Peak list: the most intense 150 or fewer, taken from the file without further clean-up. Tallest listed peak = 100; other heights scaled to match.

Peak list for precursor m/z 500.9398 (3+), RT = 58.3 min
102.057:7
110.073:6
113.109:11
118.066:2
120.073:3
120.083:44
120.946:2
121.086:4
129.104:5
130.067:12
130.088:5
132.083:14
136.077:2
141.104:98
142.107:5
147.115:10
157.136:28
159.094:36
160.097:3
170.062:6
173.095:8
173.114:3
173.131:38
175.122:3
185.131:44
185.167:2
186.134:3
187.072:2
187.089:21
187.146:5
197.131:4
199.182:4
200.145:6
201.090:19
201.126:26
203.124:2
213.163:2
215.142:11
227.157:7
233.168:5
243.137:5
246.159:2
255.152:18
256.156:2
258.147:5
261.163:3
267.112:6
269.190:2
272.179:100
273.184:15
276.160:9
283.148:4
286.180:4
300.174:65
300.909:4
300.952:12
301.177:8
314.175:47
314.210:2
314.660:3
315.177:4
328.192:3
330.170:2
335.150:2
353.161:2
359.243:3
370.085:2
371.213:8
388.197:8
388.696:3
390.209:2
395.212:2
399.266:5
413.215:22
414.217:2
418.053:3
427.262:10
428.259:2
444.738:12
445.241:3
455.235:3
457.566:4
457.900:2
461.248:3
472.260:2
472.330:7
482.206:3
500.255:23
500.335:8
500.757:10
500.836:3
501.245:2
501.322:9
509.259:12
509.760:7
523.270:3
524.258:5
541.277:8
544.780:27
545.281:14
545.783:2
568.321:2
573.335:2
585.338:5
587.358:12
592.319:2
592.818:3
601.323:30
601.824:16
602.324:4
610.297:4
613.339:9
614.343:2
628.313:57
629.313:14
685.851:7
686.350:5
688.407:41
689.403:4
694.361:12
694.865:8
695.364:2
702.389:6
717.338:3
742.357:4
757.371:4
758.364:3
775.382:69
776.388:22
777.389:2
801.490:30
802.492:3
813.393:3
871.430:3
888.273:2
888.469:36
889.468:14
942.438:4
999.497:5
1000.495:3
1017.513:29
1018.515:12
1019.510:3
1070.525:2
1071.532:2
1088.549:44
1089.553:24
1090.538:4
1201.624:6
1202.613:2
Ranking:
* IWLAELFSQHEK, 0.99
Modified residues: none
Chemical formula: C71H105N17O19
Monoisotopic mass: 1499.7773 Da
Share of listed intensity explained: 69%
Bond coverage: 11 of 11
Observed mass: 1499.798 Da
Matched peaks:
102.057 imm(E)
110.073 imm(H)
120.083 imm(F)
121.086 imm(F) iso1
129.104 y1-H2O
130.067 y2-NH3^2
130.088 y1-NH3
147.115 y1
157.136 int LA-CO
159.094 imm(W)
160.097 imm(W) iso1
173.095 int AE-CO
185.131 int LA
186.134 int LA iso1
201.090 int AE
215.142 int EL-CO
233.168 int LF-CO
243.137 int EL
258.147 y2-H2O
261.163 int LF
267.112 int HE
272.179 a2
273.184 a2 iso1
276.160 y2
300.174 b2
301.177 b2 iso1
314.175 int LAE
314.660 y5^2
315.177 int LAE iso1
335.150 int SQH-H2O
353.161 int SQH
371.213 int WLA
388.197 y6^2
388.696 y6^2 iso1
390.209 int ELF
395.212 y3-H2O
413.215 y3
414.217 y3 iso1
427.262 int LAEL
444.738 y7^2
445.241 y7^2 iso1
461.248 int AELF
482.206 int SQHE
500.255 int WLAE
509.259 y8^2
509.760 y8^2 iso1
523.270 y4-H2O
524.258 y4-NH3
541.277 y4
544.780 y9^2
545.281 y9^2 iso1
545.783 y9^2 iso2
592.319 y10-H2O^2
592.818 y10-H2O^2 iso1
601.323 y10^2
601.824 y10^2 iso1
602.324 y10^2 iso2
610.297 y5-H2O
613.339 b5
614.343 b5 iso1
628.313 y5
629.313 y5 iso1
685.851 y11-NH3^2
686.350 y11-NH3^2 iso1
694.361 y11^2
694.865 y11^2 iso1
695.364 y11^2 iso2
757.371 y6-H2O
758.364 y6-NH3
775.382 y6
776.388 y6 iso1
777.389 y6 iso2
888.469 y7
889.468 y7 iso1
999.497 y8-H2O
1000.495 y8-H2O iso1
1017.513 y8
1018.515 y8 iso1
1019.510 y8 iso2
1088.549 y9
1089.553 y9 iso1
1201.624 y10
Probably co-isolated: SLITDIIAR (2+), giving y1 175.122, b2 201.126, y2 246.159, b3 314.210, y3 359.243, y4 472.330, y5 587.358, y6 688.407, y7 801.490

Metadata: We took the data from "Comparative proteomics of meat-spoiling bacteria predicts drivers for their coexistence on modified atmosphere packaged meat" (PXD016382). Protein digestion was performed with trypsin. Data were collected with HCD fragmentation on Q Exactive HF-X.